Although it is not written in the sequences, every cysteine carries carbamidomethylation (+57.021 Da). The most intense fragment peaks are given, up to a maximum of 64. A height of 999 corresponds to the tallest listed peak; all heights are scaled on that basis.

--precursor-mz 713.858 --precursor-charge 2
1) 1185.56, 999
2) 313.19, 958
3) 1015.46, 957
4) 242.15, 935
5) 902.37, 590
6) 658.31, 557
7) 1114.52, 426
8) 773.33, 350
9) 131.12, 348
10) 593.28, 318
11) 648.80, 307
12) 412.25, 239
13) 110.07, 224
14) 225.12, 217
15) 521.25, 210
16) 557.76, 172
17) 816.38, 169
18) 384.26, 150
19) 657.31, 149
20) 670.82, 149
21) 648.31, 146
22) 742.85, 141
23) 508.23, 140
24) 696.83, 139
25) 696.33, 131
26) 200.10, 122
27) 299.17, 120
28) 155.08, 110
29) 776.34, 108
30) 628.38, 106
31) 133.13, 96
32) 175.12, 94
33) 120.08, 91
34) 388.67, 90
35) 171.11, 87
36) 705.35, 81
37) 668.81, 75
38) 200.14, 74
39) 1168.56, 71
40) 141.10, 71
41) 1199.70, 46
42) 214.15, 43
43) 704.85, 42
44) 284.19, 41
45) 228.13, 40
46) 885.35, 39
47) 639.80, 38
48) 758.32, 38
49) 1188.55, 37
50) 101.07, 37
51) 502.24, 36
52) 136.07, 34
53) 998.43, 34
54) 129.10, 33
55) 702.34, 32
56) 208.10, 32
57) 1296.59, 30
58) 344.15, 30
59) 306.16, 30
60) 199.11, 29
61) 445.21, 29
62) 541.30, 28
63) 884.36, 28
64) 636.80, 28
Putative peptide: IQAVLEDHSQMR
ID confidence: high, 99%
Competing matches: none close
Mods: none
Molecular formula: C59H99N19O20S
Theoretical neutral mass: 1425.7034 Da
Intensity explained: 78%
Measured neutral mass: 1425.701 Da
Residues the ladder does not order: S9-Q10
Interpreted peaks: 101.07 is imm Q | 110.07 is imm H | 171.11 is int. AV | 175.12 is y1+ | 200.10 is int. QA | 214.15 is a2+ | 225.12 is b2-NH3+ | 242.15 is b2+ | 284.19 is int. AVL | 299.17 is int. QAV | 306.16 is y2+ | 313.19 is b3+ | 384.26 is a4+ | 412.25 is b4+ | 508.23 is y8++ | 521.25 is y4+ | 557.76 is y9++ | 593.28 is y10++ | 648.31 is y11-H2O++ | 648.80 is y11-NH3++ | 657.31 is y11++ | 658.31 is y5+ | 704.85 is precursor-H2O++ | 705.35 is precursor-NH3++ | 773.33 is y6+ | 884.36 is y7-H2O+ | 885.35 is y7-NH3+ | 902.37 is y7+ | 998.43 is y8-NH3+ | 1015.46 is y8+ | 1114.52 is y9+ | 1185.56 is y10+ | 1296.59 is y11-NH3+

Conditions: Organism: Homo sapiens. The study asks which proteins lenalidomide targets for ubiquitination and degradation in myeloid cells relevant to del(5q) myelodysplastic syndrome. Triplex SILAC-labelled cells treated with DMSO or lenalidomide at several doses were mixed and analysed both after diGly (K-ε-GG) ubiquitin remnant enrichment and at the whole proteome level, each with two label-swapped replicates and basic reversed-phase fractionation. Sample conditions: extract: whole proteome; method: triplex SILAC (light/medium/heavy), basic reversed-phase fractionation, Q Exactive; silac mix: light lenalidomide 1 uM, medium lenalidomide 10 uM, heavy DMSO; fraction: 22. Protease used: trypsin. Fragmentation was done with HCD.